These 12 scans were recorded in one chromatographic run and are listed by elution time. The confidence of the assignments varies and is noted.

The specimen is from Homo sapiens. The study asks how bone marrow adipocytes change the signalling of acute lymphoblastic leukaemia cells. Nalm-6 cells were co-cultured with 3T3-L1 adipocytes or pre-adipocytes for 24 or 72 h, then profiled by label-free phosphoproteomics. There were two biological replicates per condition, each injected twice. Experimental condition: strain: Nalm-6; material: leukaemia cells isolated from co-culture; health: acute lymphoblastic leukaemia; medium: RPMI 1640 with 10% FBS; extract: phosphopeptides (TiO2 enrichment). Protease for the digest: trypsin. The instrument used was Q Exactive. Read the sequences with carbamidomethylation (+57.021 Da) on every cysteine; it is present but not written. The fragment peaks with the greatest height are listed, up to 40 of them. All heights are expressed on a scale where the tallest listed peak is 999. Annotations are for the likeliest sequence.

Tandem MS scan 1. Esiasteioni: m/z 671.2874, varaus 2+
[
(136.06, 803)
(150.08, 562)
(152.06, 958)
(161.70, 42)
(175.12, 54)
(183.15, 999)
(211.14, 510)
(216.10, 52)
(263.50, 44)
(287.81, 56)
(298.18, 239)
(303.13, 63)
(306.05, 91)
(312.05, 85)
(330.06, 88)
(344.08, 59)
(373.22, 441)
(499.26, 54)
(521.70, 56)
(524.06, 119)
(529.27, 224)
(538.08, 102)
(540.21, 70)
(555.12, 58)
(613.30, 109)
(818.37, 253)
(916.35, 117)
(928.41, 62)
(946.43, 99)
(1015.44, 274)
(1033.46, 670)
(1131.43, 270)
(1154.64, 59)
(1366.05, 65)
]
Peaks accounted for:
  175.12 y1 +R
  373.22 y3 +PT
  540.21 y4 +S[+79.9663]
  916.35 y8
  1131.43 y10 +SQ
  211.14 b2 +PL
  298.18 b3 +S
  529.27 y5-H3PO4
  818.37 y8-H3PO4
  946.43 y9-H3PO4
  1033.46 y10-H3PO4
  183.15 a2
  216.10 SQ internal
  303.13 SQS internal
Putative IDs:
#1 PLSQSSDSS[+79.9663]PTR [good]
#2 PLSQSSDS[+79.9663]SPTR [speculative]
PTMs: phosphorylation on S9; Share of listed intensity explained: 52%

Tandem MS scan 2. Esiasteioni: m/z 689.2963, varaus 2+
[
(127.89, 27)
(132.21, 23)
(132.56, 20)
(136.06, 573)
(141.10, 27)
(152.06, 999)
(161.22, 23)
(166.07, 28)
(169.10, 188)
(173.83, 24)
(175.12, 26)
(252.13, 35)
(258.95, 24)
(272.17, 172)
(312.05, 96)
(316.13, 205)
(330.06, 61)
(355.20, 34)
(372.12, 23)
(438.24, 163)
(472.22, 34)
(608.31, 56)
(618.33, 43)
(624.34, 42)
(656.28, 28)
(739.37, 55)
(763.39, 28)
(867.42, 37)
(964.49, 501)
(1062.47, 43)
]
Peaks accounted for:
  175.12 y1 +R
  272.17 y2 +P
  1062.47 y9
  169.10 b2 +PA
  316.13 b3 +M[+15.9949]
  656.28 b6 +PQD
  438.24 y4-H3PO4
  624.34 y6-H3PO4
  739.37 y7-H3PO4
  867.42 y8-H3PO4
  964.49 y9-H3PO4
  252.13 b3-CH4SO
  141.10 a2
Putative IDs:
#1 PAM[+15.9949]PQDSVPS[+79.9663]PR [good]
PTMs: oxidation on M3 and phosphorylation on S10; Share of listed intensity explained: 42%

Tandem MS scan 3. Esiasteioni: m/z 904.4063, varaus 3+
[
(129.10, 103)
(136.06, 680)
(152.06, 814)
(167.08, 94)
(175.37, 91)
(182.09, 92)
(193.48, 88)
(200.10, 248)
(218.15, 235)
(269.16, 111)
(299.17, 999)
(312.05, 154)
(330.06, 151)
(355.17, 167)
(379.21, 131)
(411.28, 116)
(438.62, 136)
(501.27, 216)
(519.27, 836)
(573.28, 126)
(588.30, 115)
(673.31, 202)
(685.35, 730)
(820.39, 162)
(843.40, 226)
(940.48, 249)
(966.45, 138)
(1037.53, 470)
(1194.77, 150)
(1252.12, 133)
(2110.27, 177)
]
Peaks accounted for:
  218.15 y2 +AK
  501.27 y5 +PAD
  588.30 y6 +S
  685.35 y7 +P
  940.48 y10 +PGT
  1037.53 y11 +P
  519.27 y11^2
  200.10 b2 +QA
  299.17 b3 +V
  129.10 y1-H2O
  182.09 b2-H2O
Putative IDs:
#1 QAVPSGSSGSLSTSSSSS[+79.9663]PPGTPSPADAK [speculative]
#2 QAVPSGSSGSLSTSSS[+79.9663]SSPPGTPSPADAK [speculative]
#3 QAVPSGS[+79.9663]SGSLSTSSSSSPPGTPSPADAK [speculative]
#4 QAVPSGSS[+79.9663]GSLSTSSSSSPPGTPSPADAK [speculative]

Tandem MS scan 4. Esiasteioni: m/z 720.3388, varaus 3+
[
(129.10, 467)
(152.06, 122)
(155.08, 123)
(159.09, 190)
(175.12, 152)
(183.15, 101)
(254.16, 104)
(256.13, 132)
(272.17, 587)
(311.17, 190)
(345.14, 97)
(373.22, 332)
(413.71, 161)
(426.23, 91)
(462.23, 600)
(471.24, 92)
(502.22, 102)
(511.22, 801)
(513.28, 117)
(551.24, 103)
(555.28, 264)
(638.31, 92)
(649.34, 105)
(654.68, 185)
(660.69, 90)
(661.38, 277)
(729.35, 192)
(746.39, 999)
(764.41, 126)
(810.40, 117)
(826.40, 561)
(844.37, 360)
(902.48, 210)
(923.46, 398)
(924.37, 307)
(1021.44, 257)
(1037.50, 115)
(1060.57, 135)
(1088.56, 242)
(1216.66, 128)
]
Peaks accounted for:
  175.12 y1 +R
  373.22 y3 +PT
  1021.44 y9
  511.22 y9^2
  513.28 y5-H3PO4
  729.35 y7-H3PO4
  826.40 y8-H3PO4
  413.71 y8-H3PO4^2
  923.46 y9-H3PO4
  462.23 y9-H3PO4^2
  502.22 y9-H2O^2
  1037.50 y10-H3PO4
  155.08 b2-H2O
  256.13 b3-H2O
  810.40 b8-H2O
  311.17 PVN internal
  345.14 SQE internal
  426.23 PLSQ internal
  555.28 PLSQE internal
Putative IDs:
#1 ATTPLSQEPVNPPSEAS[+79.9663]PTR [good]
PTMs: phosphorylation on S17; Share of listed intensity explained: 49%

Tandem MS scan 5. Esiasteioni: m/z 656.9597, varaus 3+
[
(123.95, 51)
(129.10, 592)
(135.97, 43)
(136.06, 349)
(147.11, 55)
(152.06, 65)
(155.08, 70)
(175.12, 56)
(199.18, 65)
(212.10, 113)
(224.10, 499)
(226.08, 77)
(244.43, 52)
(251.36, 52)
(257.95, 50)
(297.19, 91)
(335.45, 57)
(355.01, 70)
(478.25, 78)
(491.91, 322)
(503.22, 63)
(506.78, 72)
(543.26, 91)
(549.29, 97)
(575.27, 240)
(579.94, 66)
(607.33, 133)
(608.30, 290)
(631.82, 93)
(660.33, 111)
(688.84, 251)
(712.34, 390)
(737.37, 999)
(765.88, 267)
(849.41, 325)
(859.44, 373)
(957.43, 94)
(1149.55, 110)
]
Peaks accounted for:
  175.12 y1 +R
  478.25 y4 +TMA
  549.29 y5 +A
  712.34 y6 +Y
  849.41 y7 +H
  1149.55 y11
  575.27 y11^2
  631.82 y12^2 +L
  660.33 y13^2 +G
  688.84 y14^2 +G
  737.37 y15^2 +P
  765.88 y16^2 +G
  155.08 PG internal
  212.10 GPG internal
Putative IDs:
#1 SSS[+79.9663]PGPGGLGGSVHYATMAR [tentative]
#2 SS[+79.9663]SPGPGGLGGSVHYATMAR [speculative]
#3 S[+79.9663]SSPGPGGLGGSVHYATMAR [speculative]

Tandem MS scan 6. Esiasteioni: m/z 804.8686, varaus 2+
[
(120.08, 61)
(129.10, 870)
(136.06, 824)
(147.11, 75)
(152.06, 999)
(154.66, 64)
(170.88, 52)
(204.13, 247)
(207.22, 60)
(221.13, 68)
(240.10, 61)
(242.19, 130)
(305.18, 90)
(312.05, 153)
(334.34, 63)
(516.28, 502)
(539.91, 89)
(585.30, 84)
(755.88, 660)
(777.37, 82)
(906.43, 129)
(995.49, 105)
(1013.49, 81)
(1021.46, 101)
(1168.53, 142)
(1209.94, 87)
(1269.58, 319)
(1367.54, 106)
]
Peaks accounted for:
  147.11 y1 +K
  204.13 y2 +G
  305.18 y3 +T
  516.28 y5 +PN
  1367.54 y12
  242.19 b2 +KL
  129.10 y1-H2O
  585.30 y6-H3PO4
  906.43 y9-H3PO4
  1021.46 y10-H3PO4
  1168.53 y11-H3PO4
  1269.58 y12-H3PO4
  995.49 b9-H3PO4
  755.88 prec-H3PO4^2
  120.08 immonium F
Putative IDs:
#1 KLTFDSSFS[+79.9663]PNTGK [good]
#2 KLTFDSS[+79.9663]FSPNTGK [speculative]
PTMs: phosphorylation on S9; Share of listed intensity explained: 57%

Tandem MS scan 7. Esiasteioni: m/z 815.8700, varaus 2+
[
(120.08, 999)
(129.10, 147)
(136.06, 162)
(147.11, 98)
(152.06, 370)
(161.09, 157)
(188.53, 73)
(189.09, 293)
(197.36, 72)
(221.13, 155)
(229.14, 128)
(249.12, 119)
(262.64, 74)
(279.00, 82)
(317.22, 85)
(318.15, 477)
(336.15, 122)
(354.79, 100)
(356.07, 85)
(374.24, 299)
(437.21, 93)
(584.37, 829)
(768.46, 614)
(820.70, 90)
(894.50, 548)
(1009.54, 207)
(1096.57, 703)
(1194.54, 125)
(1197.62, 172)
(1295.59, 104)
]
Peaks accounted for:
  147.11 y1 +K
  317.22 y3 +GI
  374.24 y4 +G
  584.37 y6 +PL
  768.46 y8 +PS
  1194.54 y12
  1295.59 y13 +T
  189.09 b2 +TS
  336.15 b3 +F
  437.21 b4 +T
  129.10 y1-H2O
  894.50 y10-H3PO4
  1009.54 y11-H3PO4
  1096.57 y12-H3PO4
  1197.62 y13-H3PO4
  318.15 b3-H2O
  161.09 a2
  221.13 FT-CO internal
  249.12 FT internal
  120.08 immonium F
Putative IDs:
#1 TSFTSDGS[+79.9663]PSPLGGIK [firm]
PTMs: phosphorylation on S8; Share of listed intensity explained: 84%

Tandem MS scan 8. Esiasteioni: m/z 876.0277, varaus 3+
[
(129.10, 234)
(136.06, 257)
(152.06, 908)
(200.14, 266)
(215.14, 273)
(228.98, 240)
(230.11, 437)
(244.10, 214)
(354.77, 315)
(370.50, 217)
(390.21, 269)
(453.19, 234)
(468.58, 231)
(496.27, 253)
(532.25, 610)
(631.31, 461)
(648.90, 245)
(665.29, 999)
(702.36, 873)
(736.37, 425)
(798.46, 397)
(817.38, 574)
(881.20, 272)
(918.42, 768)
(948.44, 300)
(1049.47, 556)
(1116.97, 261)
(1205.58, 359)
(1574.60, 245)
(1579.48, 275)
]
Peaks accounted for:
  532.25 y4
  631.31 y5 +V
  702.36 y6 +A
  817.38 y7 +D
  918.42 y8 +T
  1049.47 y9 +M
  215.14 a2
Putative IDs:
#1 ELVHY[+79.9663]YEQTSDMMTDAVNENR via the M+1 peak [speculative]
#2 ELVHYY[+79.9663]EQTSDMMTDAVNENR via the M+1 peak [speculative]
#3 ELVHYYEQTS[+79.9663]DMMTDAVNENR via the M+1 peak [speculative]
#4 ELVHYYEQT[+79.9663]SDMMTDAVNENR via the M+1 peak [speculative]

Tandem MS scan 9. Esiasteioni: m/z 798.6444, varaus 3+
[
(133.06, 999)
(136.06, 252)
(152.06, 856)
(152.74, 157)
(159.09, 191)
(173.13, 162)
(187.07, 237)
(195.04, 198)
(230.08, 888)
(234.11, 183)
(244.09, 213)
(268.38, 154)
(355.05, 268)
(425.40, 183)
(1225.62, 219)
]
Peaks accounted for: nothing assigned
Putative IDs: no reliable match

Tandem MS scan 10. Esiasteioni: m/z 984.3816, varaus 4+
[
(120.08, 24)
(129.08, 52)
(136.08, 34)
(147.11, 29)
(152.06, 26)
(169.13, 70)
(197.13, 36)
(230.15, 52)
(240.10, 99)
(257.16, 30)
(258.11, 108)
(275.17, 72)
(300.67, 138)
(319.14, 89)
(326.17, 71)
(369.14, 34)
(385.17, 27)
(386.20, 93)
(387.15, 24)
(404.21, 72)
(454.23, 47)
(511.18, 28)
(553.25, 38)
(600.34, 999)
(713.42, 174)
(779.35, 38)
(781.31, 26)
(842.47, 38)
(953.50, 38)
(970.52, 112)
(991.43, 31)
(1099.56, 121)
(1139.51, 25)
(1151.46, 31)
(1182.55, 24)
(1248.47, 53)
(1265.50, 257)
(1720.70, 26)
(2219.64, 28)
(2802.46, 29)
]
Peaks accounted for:
  147.11 y1 +K
  275.17 y2 +Q
  404.21 y3 +E
  600.34 y5 +PV
  300.67 y5^2
  713.42 y6 +I
  842.47 y7 +E
  970.52 y8 +Q
  1099.56 y9 +E
  319.14 b3 +NGF
  553.25 b5 +PH
  779.35 b7 +PE
  991.43 b9 +PD
  1151.46 b10 +C
  1265.50 b11 +N
  1720.70 b16
  257.16 y2-H2O
  386.20 y3-H2O
  953.50 y8-NH3
  1248.47 b11-NH3
  781.31 b14-NH3^2
  169.13 PV-CO internal
  197.13 PV internal
  326.17 PVE internal
  369.14 EQE-H2O internal
  387.15 EQE internal
  454.23 PVEQ internal
  120.08 immonium F
Putative IDs:
#1 NGFPHPEPDCNPSEAAS[+79.9663]EES[+79.9663]NS[+79.9663]EIEQEIPVEQK [tentative]
#2 NGFPHPEPDCNPS[+79.9663]EAAS[+79.9663]EESNS[+79.9663]EIEQEIPVEQK [speculative]
#3 NGFPHPEPDCNPS[+79.9663]EAASEES[+79.9663]NS[+79.9663]EIEQEIPVEQK [speculative]
#4 NGFPHPEPDCNPS[+79.9663]EAAS[+79.9663]EES[+79.9663]NSEIEQEIPVEQK [speculative]

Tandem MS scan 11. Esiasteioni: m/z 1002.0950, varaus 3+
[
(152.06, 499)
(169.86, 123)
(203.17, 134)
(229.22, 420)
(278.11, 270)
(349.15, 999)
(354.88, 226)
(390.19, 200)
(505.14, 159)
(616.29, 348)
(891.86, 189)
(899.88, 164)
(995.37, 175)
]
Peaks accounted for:
  390.19 y3 +NEK
  616.29 y5 +PE
  995.37 y8 +PDS[+79.9663]
  278.11 b2 +YN
  349.15 b3 +A
Putative IDs:
#1 YNAVLGFGALTPTS[+79.9663]PQSSHPDS[+79.9663]PENEK via the M+1 peak [speculative]
#2 YNAVLGFGALT[+79.9663]PTSPQSSHPDS[+79.9663]PENEK via the M+1 peak [speculative]
#3 YNAVLGFGALTPTSPQSS[+79.9663]HPDS[+79.9663]PENEK via the M+1 peak [speculative]
#4 YNAVLGFGALTPTSPQS[+79.9663]SHPDS[+79.9663]PENEK via the M+1 peak [speculative]

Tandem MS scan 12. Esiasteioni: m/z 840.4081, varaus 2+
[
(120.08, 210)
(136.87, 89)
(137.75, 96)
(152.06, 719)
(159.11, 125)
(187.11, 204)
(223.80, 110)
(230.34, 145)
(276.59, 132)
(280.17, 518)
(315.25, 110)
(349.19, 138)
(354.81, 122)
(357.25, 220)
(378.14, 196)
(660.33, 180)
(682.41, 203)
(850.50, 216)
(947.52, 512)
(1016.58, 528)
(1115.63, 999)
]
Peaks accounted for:
  357.25 y3 +PLK
  682.41 y6 +PEV
  850.50 y8 +PA
  187.11 b2 +SV
  1016.58 y10-H3PO4
  159.11 a2
  120.08 immonium F
Putative IDs:
#1 SVFTMPS[+79.9663]PAPEVPLK [fair]